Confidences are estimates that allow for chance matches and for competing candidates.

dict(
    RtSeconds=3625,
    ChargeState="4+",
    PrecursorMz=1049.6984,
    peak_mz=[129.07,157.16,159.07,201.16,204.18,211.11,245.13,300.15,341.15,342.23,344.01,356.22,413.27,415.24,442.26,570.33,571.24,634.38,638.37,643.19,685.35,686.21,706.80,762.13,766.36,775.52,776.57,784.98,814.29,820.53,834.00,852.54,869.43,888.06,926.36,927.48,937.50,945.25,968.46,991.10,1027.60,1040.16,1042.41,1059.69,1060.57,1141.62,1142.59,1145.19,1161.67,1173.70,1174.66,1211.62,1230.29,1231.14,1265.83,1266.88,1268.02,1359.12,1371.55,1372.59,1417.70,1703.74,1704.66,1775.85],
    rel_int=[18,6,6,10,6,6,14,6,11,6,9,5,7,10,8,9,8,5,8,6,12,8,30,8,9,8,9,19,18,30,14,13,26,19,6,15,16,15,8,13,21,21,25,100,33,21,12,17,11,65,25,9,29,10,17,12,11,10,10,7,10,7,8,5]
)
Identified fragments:
| m/z | ion |
|---|---|
| 129.07 | a2 or y1-H2O |
| 157.16 | b2 |
| 204.18 | y2 |
| 211.11 | b3-NH3 |
| 341.15 | y3 |
| 356.22 | b4 |
| 413.27 | b5 |
| 442.26 | y4 |
| 570.33 | y5 |
| 634.38 | b13-H3PO4²⁺ |
| 638.37 | b7 |
| 685.35 | y6 |
| 766.36 | b8 |
| 784.98 | b16-H3PO4²⁺ |
| 814.29 | y7 |
| 820.53 | b17-H3PO4²⁺ or y23³⁺ |
| 834.00 | b16²⁺ |
| 852.54 | y15²⁺ |
| 869.43 | b17²⁺ |
| 888.06 | y16²⁺ |
| 926.36 | b18²⁺ |
| 927.48 | y8 |
| 937.50 | y17²⁺ |
| 968.46 | b10 |
| 991.10 | b21-H3PO4²⁺ |
| 1040.16 | b21²⁺ |
| 1042.41 | y9 |
| 1059.69 | y19²⁺ |
| 1141.62 | y10 |
| 1142.59 | y10 13C |
| 1145.19 | y21²⁺ |
| 1173.70 | y22²⁺ |
| 1211.62 | b24²⁺ |
| 1230.29 | y23²⁺ |
| 1265.83 | y24²⁺ |
| 1371.55 | y12 |
| 1372.59 | y12 13C |
| 1703.74 | y15 |
| 1704.66 | y15 13C |
Rank 1: VGAKGPQQDSDS[Phospho]DDGEALGGNPM[Oxidation]VAGFQDDVDIEDQTHGK
Reliability: moderate, 70%
Alternative assignments: VGAKGPQQDS[Phospho]DSDDGEALGGNPM[Oxidation]VAGFQDDVDIEDQTHGK - very low, 20%
The fragments leave the site open.
Species: Mus musculus
Neutral mass: 4194.764 Da

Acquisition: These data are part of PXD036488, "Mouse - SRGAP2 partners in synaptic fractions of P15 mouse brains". The sample comes from Mus musculus. Conditions of this sample: strain: Swiss; material: brain synaptic membrane fraction; time: postnatal day 15; extract: co-immunoprecipitation, on-bead tryptic digest. Peptides were generated by digestion with trypsin. Mass spectrometer: Orbitrap Fusion. Fragmentation method: HCD. MS2 resolution: low (0.5 m/z tolerance).